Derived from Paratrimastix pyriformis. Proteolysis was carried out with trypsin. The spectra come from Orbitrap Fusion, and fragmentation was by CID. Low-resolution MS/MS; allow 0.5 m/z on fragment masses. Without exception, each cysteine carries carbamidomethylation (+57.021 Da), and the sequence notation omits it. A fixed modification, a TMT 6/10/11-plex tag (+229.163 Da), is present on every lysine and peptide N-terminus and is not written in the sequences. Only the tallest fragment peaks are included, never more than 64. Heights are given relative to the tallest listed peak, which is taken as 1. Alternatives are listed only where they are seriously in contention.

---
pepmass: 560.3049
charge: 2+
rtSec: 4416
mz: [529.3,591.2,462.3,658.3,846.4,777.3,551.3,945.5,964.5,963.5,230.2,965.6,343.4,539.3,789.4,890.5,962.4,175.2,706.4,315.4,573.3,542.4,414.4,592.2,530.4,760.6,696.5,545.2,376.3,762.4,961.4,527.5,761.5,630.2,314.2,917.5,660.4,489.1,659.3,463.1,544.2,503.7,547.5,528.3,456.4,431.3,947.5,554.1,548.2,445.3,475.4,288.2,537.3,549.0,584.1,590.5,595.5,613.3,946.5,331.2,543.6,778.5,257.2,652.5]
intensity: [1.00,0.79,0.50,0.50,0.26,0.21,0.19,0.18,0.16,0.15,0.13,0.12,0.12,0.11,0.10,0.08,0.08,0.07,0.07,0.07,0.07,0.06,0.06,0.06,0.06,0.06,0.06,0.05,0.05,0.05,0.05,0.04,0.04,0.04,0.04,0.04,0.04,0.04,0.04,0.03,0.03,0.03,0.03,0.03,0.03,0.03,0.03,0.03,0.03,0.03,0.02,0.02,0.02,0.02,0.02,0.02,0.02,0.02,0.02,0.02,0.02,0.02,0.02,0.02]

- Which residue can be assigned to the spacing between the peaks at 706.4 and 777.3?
  The peaks are 70.9 apart, matching alanine (A) with residue mass 71.0.

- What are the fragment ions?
  175.2	y1
331.2	y3
462.3	y4
591.2	y5
706.4	y6
777.3	y7
343.4	b1
414.4	b2
529.3	b3
658.3	b4
789.4	b5
846.4	b6
945.5	b7
257.2	y2-NH3
314.2	y3-NH3
445.3	y4-NH3
573.3	y5-H2O
917.5	a7
551.3	prec-H2O++
463.1	y4 M+1
530.4	b3 M+1
592.2	y5 M+1
659.3	b4 M+1
946.5	b7 M+1

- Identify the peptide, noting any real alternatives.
  1. LADEMGVR (prob. 99%)

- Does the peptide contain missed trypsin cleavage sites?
  Zero missed sites.

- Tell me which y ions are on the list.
  y1, y3, y4, y5, y6 and y7.

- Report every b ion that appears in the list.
  b1, b2, b3, b4, b5, b6 and b7.

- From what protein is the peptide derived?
  Eukaryotic translation initiation factor 5B (PAPYR_201, A0ABQ8UV46), residues 830 to 837.